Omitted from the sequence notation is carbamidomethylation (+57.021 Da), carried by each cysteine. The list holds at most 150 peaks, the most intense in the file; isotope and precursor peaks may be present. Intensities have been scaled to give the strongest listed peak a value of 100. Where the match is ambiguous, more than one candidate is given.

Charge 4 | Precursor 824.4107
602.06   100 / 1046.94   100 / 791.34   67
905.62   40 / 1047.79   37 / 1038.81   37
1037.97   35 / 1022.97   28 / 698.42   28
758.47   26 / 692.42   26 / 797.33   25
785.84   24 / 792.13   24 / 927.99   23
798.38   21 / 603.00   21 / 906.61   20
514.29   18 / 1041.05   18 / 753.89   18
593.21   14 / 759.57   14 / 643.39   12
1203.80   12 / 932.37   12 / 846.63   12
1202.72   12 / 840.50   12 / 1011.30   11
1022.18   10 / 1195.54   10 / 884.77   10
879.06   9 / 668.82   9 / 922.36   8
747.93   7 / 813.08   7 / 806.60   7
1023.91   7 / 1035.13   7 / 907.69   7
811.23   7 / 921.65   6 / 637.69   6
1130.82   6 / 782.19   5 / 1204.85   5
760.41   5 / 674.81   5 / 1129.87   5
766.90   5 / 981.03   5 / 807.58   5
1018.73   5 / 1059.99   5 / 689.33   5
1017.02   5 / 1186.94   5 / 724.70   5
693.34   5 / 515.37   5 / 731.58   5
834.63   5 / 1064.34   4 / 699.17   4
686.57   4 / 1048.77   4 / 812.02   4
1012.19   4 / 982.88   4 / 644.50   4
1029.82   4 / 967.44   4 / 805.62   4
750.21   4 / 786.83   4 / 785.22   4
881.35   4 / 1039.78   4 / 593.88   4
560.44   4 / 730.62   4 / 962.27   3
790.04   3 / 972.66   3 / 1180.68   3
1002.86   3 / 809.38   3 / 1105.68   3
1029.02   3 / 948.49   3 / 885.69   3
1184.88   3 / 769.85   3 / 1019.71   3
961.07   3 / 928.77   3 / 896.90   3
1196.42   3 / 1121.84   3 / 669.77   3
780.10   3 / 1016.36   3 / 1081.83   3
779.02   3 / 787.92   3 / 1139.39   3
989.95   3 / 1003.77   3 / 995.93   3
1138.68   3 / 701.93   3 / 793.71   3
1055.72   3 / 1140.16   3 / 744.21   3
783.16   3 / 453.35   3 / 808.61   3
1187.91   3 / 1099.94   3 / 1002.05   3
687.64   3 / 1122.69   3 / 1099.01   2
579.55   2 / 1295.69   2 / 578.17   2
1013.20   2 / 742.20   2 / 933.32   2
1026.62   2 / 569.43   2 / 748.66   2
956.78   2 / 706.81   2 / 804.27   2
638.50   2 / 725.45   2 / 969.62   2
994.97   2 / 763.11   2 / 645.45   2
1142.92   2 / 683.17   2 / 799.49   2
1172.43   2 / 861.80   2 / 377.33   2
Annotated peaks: {"514.29": "y4", "515.37": "y4 isotope", "602.06": "y10++", "643.39": "y5", "644.50": "y5 isotope", "758.47": "y6", "759.57": "y6 isotope", "905.62": "y7", "906.61": "y7 isotope", "927.99": "b27+++", "1037.97": "b21-H2O++", "1041.05": "b30+++", "1046.94": "b21++", "1105.68": "y9", "1195.54": "b24++", "1202.72": "y10"}
ID: Q[+0.9840]TPSGPTKPSEGPAKVEEEAAPSIFDEPLER
Probability: 50%
Runners-up: QTPSGPTKPSEGPAKVEEEAAPSIFDEPLER at M+1 [40%]
From protein: Leiomodin-1 (LMOD1, P29536)

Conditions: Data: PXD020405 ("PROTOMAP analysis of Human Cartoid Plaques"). The sample originates from Homo sapiens. The study compares the proteome of ruptured (ulcerated) regions of human carotid atherosclerotic plaques with stable plaque tissue from the same specimens, using the PROTOMAP approach. The sample: material: carotid atherosclerotic plaque tissue; clinical group: carotid atherosclerosis; method: SDS-PAGE in-gel tryptic digest, label-free LC-MS/MS; fraction: gel band 2. The protease used was trypsin. Fragmentation was carried out by CID. The fragment scans are low resolution (about ±0.5 m/z).